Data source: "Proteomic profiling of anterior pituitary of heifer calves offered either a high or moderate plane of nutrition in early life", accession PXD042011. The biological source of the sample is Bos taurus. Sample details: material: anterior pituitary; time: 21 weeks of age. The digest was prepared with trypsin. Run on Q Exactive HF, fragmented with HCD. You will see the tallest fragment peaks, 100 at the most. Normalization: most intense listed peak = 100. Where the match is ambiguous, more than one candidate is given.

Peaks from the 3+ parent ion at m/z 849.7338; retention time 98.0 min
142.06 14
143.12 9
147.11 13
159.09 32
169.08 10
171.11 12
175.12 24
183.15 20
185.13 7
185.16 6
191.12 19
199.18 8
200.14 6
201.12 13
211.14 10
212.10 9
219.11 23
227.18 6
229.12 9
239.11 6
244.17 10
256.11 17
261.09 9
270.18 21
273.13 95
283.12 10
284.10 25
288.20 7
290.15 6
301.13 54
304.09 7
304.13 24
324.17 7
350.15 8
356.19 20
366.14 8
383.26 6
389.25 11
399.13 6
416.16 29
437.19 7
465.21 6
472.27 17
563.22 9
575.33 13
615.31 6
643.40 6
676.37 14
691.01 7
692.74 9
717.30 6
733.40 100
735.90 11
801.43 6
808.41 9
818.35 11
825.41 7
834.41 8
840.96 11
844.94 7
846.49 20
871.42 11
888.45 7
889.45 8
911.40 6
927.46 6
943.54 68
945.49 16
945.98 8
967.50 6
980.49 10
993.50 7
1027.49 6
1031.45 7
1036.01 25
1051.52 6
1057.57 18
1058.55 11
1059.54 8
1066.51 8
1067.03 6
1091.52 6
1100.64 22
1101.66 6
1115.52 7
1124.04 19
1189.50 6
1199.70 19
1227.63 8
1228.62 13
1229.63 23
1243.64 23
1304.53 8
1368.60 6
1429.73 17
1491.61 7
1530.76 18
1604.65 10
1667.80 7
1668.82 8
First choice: NWDFMSVHTWGENPIGTWTLR, probability 99%
Modifications: none
Molecular formula: C117H163N31O32S
Monoisotopic mass: 2546.1801 Da
Precursor mass error: -0.2 ppm
Share of listed intensity explained: 55%
Backbone bonds with an ion: 17 of 20
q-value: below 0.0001
Protein's organism: Bos taurus
Neutral mass: 2546.180 Da
Peak assignments: 143.12 [internal IG-CO], 159.09 [Imm-W], 171.11 [internal IG], 175.12 [y1], 183.15 [internal PI-CO], 211.14 [internal PI], 212.10 [internal NP], 239.11 [internal HT], 273.13 [a2], 283.12 [b2-H2O], 284.10 [b2-NH3], 288.20 [y2], 301.13 [b2], 324.17 [internal SVH], 389.25 [y3], 399.13 [b3-NH3], 416.16 [b3], 465.21 [internal FMSV], 472.27 [y8++], 563.22 [b4], 575.33 [y4], 676.37 [y5], 733.40 [y6], 825.41 [y14-H2O++], 834.41 [y14++], 846.49 [y7], 927.46 [y16++], 943.54 [y8], 1057.57 [y9], 1066.51 [y18++], 1115.52 [y19-NH3++], 1124.04 [y19++], 1243.64 [y11], 1304.53 [b10], 1429.73 [y12], 1530.76 [y13], 1604.65 [b13], 1667.80 [y14]